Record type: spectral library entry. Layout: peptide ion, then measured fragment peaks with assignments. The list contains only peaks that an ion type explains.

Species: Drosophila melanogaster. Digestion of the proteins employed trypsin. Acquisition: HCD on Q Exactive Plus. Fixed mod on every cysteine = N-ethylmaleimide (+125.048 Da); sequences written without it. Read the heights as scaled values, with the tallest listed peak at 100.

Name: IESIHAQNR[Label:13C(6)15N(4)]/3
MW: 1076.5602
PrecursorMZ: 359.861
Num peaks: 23
86.097 100 imm(L/I)
87.056 6 imm(N)
102.056 3 imm(E)
110.072 28 imm(H)
173.129 7 internal SI-CO
185.127 4 y1
199.072 2 internal ES-H2O
201.124 2 internal SI
209.104 2 internal HA
215.139 10 a2
217.082 3 internal ES
243.134 3 b2
251.150 3 internal IH
299.171 2 y2
318.166 37 y5^2
338.182 3 internal SIH
374.708 4 y6^2
418.224 14 y7^2
427.229 6 y3
473.741 25 y8-H2O^2
482.746 18 y8^2
498.266 19 y4
635.325 13 y5
Posterior probability: 0.99

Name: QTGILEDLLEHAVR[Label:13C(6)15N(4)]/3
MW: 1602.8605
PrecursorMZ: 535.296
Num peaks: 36
143.118 36 internal GI-CO
171.113 8 internal GI
185.128 26 y1
202.119 9 a2
212.103 10 b2-H2O
213.087 8 b2-NH3
215.139 14 internal LE-CO
230.114 12 b2
243.134 16 internal LE
245.077 7 internal ED
246.650 15 y4^2
284.196 14 y2
302.165 8 y5-H2O^2
311.171 8 y5^2
355.232 24 y3
358.161 23 internal LED
367.713 15 y6^2
382.208 7 b4-H2O
383.193 21 b4-NH3
424.255 20 y7^2
471.246 9 internal ILED
481.769 32 y8^2
492.292 52 y4
529.291 99 prec-H2O^3
537.285 27 y9-H2O^2
546.290 46 y9^2
602.832 100 y10^2
621.335 67 y5
687.885 22 y12^2
734.419 44 y6
738.408 9 y13^2
739.362 28 b7-H2O
847.503 13 y7
852.445 16 b8-H2O
962.530 25 y8
1091.571 14 y9
Posterior probability: 0.99

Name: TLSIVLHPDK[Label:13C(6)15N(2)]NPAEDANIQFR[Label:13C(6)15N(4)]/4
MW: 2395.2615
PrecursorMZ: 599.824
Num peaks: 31
173.129 12 internal LS-CO
185.128 4 y1
187.144 100 a2
201.123 14 internal LS
215.139 20 b2
251.150 4 internal LH
300.192 12 internal SIV
332.195 4 y2
350.219 3 internal VLH
413.276 3 internal LSIV
460.255 11 y3
463.239 5 internal PDK[Label:13C(6)15N(2)]N
573.340 6 y4
585.793 12 y10^2
590.629 4 y15^3
661.345 3 y17^3
687.381 14 y5
699.040 4 y18^3
728.051 33 y19^3
758.420 14 y6
808.397 5 y14-NH3^2
816.909 30 y14^2
873.446 21 y7
876.436 3 y15-H2O^2
876.931 5 y15-NH3^2
885.438 11 y15^2
941.980 5 y16^2
991.514 5 y17^2
1002.488 29 y8
1073.524 5 y9
1170.579 11 y10
Posterior probability: 0.99

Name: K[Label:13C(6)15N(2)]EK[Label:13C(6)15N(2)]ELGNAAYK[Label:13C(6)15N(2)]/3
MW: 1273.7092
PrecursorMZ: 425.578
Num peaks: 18
102.056 9 imm(E)
136.076 31 imm(Y)
137.117 100 y1-H2O
155.127 31 y1
248.149 23 b2-H2O
266.159 6 b2
300.180 11 y2-H2O
318.191 15 y2
389.228 12 y3
419.571 98 prec-H2O^3
460.265 16 y4
496.281 11 y9-H2O^2
505.287 10 y9^2
560.802 13 b10^2
569.807 9 y10^2
574.308 7 y5
631.330 16 y6
744.414 4 y7
Posterior probability: 0.99

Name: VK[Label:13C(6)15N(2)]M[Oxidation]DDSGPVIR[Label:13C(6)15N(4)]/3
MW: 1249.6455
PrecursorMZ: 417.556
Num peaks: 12
88.040 10 imm(D)
185.128 30 y1
247.670 100 y4^2
276.181 12 y5^2
298.212 41 y2
397.280 61 y3
494.333 77 y4
514.207 8 internal K[Label:13C(6)15N(2)]M[Oxidation]DD
551.355 27 y5
576.296 12 y10^2
638.388 10 y6
757.328 10 b7
Posterior probability: 0.99

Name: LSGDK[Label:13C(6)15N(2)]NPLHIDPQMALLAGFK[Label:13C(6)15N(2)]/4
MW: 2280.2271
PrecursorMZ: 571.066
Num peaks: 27
157.134 9 internal AL-CO
173.129 60 a2
183.149 7 internal PL-CO
185.129 13 internal AL
199.181 18 internal LL-CO
201.124 26 b2
211.145 8 internal PL
226.119 15 internal PQ
227.176 16 internal LL
229.119 14 internal ID
302.196 9 y2
359.217 27 y3
430.255 51 y4
485.764 8 b9^2
543.339 56 y5
599.820 51 b11^2
648.347 7 b12^2
656.423 66 y6
712.376 100 b13^2
727.461 54 y7
777.895 30 b14^2
804.902 9 b15-NH3^2
813.414 28 b15^2
858.502 25 y8
869.955 8 b16^2
1083.603 7 b10
1198.632 19 b11
Posterior probability: 0.99